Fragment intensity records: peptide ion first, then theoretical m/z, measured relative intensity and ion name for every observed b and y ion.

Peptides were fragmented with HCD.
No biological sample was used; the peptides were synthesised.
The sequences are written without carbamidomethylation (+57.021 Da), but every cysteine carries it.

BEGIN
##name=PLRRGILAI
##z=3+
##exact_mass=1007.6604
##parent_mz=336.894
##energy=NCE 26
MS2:
132.1019, int 23 <y1>
203.1390, int 4 <y2>
262.1768, int 1 <b4^2>
290.6875, int 4 <b5^2>
347.2296, int 15 <b6^2>
403.7716, int 64 <b7^2>
439.2902, int 100 <b8^2>
456.3111, int 1 <y8^2>
523.3463, int 1 <b4>
693.4518, int 1 <b6>
806.5359, int 2 <b7>
END

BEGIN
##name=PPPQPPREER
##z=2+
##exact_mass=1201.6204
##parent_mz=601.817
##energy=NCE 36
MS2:
175.1190, int 20 <y1>
195.1128, int 5 <b2>
304.1616, int 18 <y2>
392.2090, int 3 <y6^2>
420.2242, int 3 <b4>
504.7647, int 30 <y8^2>
553.2911, int 100 <y9^2>
783.4108, int 11 <y6>
899.4734, int 9 <b8>
1008.5221, int 13 <y8>
1028.5160, int 4 <b9>
END

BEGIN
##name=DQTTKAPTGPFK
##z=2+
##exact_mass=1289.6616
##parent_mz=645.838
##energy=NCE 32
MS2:
147.1128, int 11 <y1>
244.0928, int 40 <b2>
294.1812, int 4 <y2>
345.1405, int 9 <b3>
391.2340, int 9 <y3>
423.2476, int 4 <y8^2>
446.1881, int 2 <b4>
448.2554, int 15 <y4>
473.7715, int 3 <y9^2>
524.2953, int 13 <y10^2>
549.3031, int 5 <y5>
574.2831, int 1 <b5>
588.3246, int 9 <y11^2>
645.3203, int 16 <b6>
646.3559, int 100 <y6>
717.3930, int 50 <y7>
742.3730, int 1 <b7>
843.4207, int 1 <b8>
845.4880, int 23 <y8>
900.4421, int 6 <b9>
946.5356, int 29 <y9>
1047.5834, int 30 <y10>
1144.5634, int 2 <b11>
END

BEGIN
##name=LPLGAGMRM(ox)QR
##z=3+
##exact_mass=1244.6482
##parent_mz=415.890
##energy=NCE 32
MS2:
175.1190, int 11 <y1>
211.1441, int 17 <b2>
303.1775, int 3 <y2>
324.2282, int 1 <b3>
369.1809, int 1 <y5^2>
397.6916, int 2 <y6^2>
433.2102, int 4 <y7^2>
450.2129, int 1 <y3>
461.7209, int 95 <y8^2>
472.2462, int 1 <b9^2>
518.2629, int 100 <y9^2>
566.7893, int 40 <y10^2>
END

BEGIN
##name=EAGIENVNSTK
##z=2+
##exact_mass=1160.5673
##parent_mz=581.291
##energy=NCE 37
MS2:
147.1128, int 14 <y1>
201.0870, int 15 <b2>
248.1605, int 20 <y2>
258.1085, int 25 <b3>
335.1925, int 36 <y3>
371.1925, int 2 <b4>
449.2354, int 60 <y4>
548.3038, int 25 <y5>
662.3468, int 50 <y6>
791.3893, int 100 <y7>
904.4734, int 5 <y8>
961.4949, int 28 <y9>
1032.5320, int 3 <y10>
END

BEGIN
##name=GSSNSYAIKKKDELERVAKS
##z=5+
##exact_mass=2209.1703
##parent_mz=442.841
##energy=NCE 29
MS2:
106.0499, int 18 <y1>
145.0608, int 31 <b2>
234.1448, int 3 <y2>
280.6794, int 2 <y5^2>
305.1819, int 2 <y3>
345.2007, int 2 <y6^2>
392.2191, int 3 <y10^3>
401.7427, int 4 <y7^2>
433.1678, int 3 <b5>
434.9174, int 5 <y11^3>
466.2640, int 14 <y8^2>
477.6157, int 23 <y12^3>
515.3104, int 29 <y13^3>
518.7747, int 2 <b10^2>
523.7775, int 11 <y9^2>
538.9894, int 91 <y14^3>
587.8250, int 14 <y10^2>
593.3439, int 60 <y15^3>
622.3546, int 100 <y16^3>
651.8724, int 21 <y11^2>
660.3688, int 25 <y17^3>
689.3795, int 5 <y18^3>
689.3940, int 5 <y6>
715.9199, int 17 <y12^2>
772.4620, int 8 <y13^2>
807.9805, int 15 <y14^2>
931.5208, int 2 <y8>
1046.5476, int 3 <y9>
1174.6426, int 2 <y10>
END

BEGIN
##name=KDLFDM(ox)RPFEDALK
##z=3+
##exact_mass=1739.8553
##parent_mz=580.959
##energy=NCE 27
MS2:
147.1128, int 36 <y1>
244.1292, int 9 <b2>
260.1969, int 9 <y2>
331.2340, int 22 <y3>
357.2133, int 6 <b3>
410.2160, int 1 <y7^2>
446.2609, int 4 <y4>
461.7262, int 4 <b7^2>
488.2665, int 1 <y8^2>
504.2816, int 3 <b4>
561.7842, int 100 <y9^2>
583.7868, int 1 <b9^2>
619.2977, int 52 <y10^2>
619.3086, int 52 <b5>
648.3081, int 2 <b10^2>
692.8319, int 17 <y11^2>
705.8215, int 27 <b11^2>
722.3719, int 1 <y6>
741.3401, int 24 <b12^2>
749.3740, int 34 <y12^2>
797.8821, int 23 <b13^2>
806.8875, int 75 <y13^2>
819.4247, int 6 <y7>
END

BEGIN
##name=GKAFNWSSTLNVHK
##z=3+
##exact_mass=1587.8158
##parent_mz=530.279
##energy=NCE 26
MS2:
147.1128, int 36 <y1>
186.1237, int 45 <b2>
257.1608, int 12 <b3>
284.1717, int 24 <y2>
305.6872, int 7 <y5^2>
352.6794, int 15 <b6^2>
356.2110, int 13 <y6^2>
383.2401, int 10 <y3>
396.1954, int 7 <b7^2>
399.7271, int 24 <y7^2>
404.2292, int 11 <b4>
443.2431, int 20 <y8^2>
490.2352, int 5 <b9^2>
497.2831, int 40 <y4>
518.2722, int 100 <b5>
536.2827, int 18 <y9^2>
610.3671, int 28 <y5>
666.8384, int 15 <y11^2>
702.3569, int 79 <y12^2>
704.3515, int 17 <b6>
711.4148, int 31 <y6>
791.3835, int 10 <b7>
798.4468, int 60 <y7>
885.4789, int 31 <y8>
1071.5582, int 6 <y9>
END

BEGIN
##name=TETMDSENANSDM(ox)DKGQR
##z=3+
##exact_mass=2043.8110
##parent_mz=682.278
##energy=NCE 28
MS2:
175.1190, int 5 <y1>
231.0975, int 45 <b2>
332.1452, int 11 <b3>
360.1990, int 7 <y3>
569.2513, int 5 <y10^2>
626.2728, int 14 <y11^2>
690.7941, int 10 <y12^2>
734.3101, int 31 <y13^2>
791.8235, int 65 <y14^2>
857.3438, int 41 <y15^2>
907.8676, int 100 <y16^2>
1066.4583, int 5 <y9>
END

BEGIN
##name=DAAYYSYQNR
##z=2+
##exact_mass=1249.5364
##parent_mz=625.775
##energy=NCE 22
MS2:
175.1190, int 2 <y1>
187.0713, int 33 <b2>
258.1085, int 75 <b3>
289.1619, int 6 <y2>
415.6932, int 4 <y6^2>
417.2205, int 9 <y3>
421.1718, int 37 <b4>
497.2249, int 16 <y7^2>
532.7434, int 14 <y8^2>
568.2620, int 1 <y9^2>
580.2838, int 17 <y4>
584.2351, int 14 <b5>
667.3158, int 66 <y5>
671.2672, int 4 <b6>
830.3792, int 100 <y6>
834.3304, int 1 <b7>
962.3890, int 1 <b8>
993.4424, int 39 <y7>
1064.4796, int 10 <y8>
1076.4320, int 1 <b9>
END

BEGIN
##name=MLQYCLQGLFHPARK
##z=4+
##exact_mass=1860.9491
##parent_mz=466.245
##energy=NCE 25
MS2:
147.1128, int 3 <y1>
236.1555, int 1 <y4^2>
245.1318, int 6 <b2>
304.6850, int 7 <y5^2>
351.8699, int 1 <y9^3>
373.1904, int 18 <b3>
378.2192, int 8 <y6^2>
389.5646, int 1 <y10^3>
434.7612, int 4 <y7^2>
442.9082, int 4 <y11^3>
463.2720, int 100 <y8^2>
471.3038, int 26 <y4>
497.2626, int 3 <y12^3>
527.3013, int 43 <y9^2>
536.2537, int 14 <b4>
539.9488, int 1 <y13^3>
583.8433, int 28 <y10^2>
608.3627, int 9 <y5>
663.8586, int 5 <y11^2>
696.2844, int 28 <b5>
745.3903, int 5 <y12^2>
755.4311, int 5 <y6>
809.3685, int 5 <b6>
925.5366, int 1 <y8>
END

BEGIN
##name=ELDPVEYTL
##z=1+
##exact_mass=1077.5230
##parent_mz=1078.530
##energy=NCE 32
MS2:
233.1496, int 56 <y2>
358.1609, int 71 <b3>
455.2137, int 70 <b4>
554.2820, int 63 <b5>
683.3246, int 100 <b6>
721.3767, int 60 <y6>
846.3880, int 36 <b7>
END